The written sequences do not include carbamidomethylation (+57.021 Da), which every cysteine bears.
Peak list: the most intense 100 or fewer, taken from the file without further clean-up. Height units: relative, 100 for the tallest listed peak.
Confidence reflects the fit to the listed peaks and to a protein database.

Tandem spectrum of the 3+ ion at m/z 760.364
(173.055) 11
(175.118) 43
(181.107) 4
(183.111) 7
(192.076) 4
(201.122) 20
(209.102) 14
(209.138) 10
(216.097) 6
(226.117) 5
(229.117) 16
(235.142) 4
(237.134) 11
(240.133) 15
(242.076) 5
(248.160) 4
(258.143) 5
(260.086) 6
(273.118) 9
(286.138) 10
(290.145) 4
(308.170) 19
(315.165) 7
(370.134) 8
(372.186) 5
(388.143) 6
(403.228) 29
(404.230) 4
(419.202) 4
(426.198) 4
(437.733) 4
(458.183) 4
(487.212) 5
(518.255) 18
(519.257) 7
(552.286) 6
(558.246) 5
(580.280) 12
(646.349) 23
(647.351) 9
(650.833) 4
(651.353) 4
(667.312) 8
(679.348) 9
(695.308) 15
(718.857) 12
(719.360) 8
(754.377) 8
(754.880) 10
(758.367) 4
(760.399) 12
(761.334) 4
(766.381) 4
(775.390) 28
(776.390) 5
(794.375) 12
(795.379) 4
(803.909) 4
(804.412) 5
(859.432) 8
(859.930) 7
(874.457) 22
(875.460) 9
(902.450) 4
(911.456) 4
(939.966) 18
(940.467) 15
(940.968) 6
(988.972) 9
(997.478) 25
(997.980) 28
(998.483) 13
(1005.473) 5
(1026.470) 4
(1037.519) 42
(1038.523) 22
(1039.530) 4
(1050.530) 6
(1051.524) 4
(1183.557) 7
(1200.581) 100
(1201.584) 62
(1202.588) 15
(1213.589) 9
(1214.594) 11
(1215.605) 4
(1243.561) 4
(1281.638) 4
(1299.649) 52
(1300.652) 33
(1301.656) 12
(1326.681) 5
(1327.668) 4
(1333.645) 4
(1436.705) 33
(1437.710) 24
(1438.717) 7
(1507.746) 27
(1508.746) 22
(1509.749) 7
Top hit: GDIDGSQVAHVYYVEKDIDR (secure)
PTMs: none
Molecular formula: C99H151N27O35
Bond coverage: 17 of 19
From protein: Predicted 3'-5' exonuclease PolB-like domain-containing protein (Fjoh_0877, A5FLK2)
Organism: Flavobacterium johnsoniae
Identified fragments: 1200.581 y9, 1201.584 y9 M+1, 1299.649 y10, 175.118 y1, 1037.519 y8, 1436.705 y11, 1300.652 y10 M+1, 403.228 y3, 775.390 y6, 997.980 y17(2+) M+1, 1507.746 y12, 997.478 y17(2+), 1437.710 y11 M+1, 646.349 y5, 874.457 y7, 1038.523 y8 M+1, 1508.746 y12 M+1, 201.122 int(DI-28), 308.170 int(VAH), 939.966 y16(2+), 518.255 y4, 229.117 int(DI), 1202.588 y9 M+2, 940.467 y16(2+) M+1, 209.102 int(AH), 998.483 y17(2+) M+2, 1301.656 y10 M+2, 718.857 y11(2+), 173.055 b2, 237.134 int(HV), 754.880 y12(2+) M+1, 209.138 int(HV-28), 286.138 b3, 273.118 y2-17, 988.972 y17-17(2+), 647.351 y5 M+1, 875.460 y7 M+1, 859.432 y14-17(2+), 754.377 y12(2+), 719.360 y11(2+) M+1, 1438.717 y11 M+2, 1183.557 y9-17, 519.257 y4 M+1, 315.165 y5-17(2+), 1509.749 y12 M+2, 859.930 y14-17(2+) M+1, 216.097 int(SQ), 260.086 int(DGS), 940.968 y16(2+) M+2, 388.143 int(DGSQ), 258.143 a3, 804.412 y13(2+) M+1, 776.390 y6 M+1, 372.186 int(GSQV), 242.076 int(DGS-18), 803.909 y13(2+), 902.450 y15-18(2+), 404.230 y3 M+1, 758.367 y6-17, 290.145 y2, 1281.638 y10-18, 911.456 y15(2+), 1039.530 y8 M+2, 181.107 int(AH-28), 426.198 int(VYY), 458.183 b5, 437.733 y7(2+)

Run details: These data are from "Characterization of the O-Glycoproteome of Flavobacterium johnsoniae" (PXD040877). Organism: Flavobacterium johnsoniae UW101. Peptides were produced with trypsin as the protease. Spectra were acquired on Orbitrap Fusion Lumos.